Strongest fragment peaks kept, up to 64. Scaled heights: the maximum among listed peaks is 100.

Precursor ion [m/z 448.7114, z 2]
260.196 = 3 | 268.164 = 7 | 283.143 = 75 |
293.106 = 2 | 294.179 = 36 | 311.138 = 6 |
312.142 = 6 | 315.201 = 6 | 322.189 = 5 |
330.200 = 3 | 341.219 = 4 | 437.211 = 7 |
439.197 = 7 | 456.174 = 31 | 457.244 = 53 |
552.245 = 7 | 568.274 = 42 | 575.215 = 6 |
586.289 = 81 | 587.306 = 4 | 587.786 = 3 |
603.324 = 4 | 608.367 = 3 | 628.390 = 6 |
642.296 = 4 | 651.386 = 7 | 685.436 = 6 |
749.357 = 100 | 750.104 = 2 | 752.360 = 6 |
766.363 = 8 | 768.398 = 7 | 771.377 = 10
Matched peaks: no assignments
Best candidate: no reliable match
Observed mass: 895.408 Da

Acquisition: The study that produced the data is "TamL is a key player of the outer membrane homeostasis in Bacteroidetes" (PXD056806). The sample was obtained from Flavobacterium johnsoniae. The sample: medium: CYE medium. The protease here was trypsin. The mass spectrometer used for acquisition was timsTOF Pro.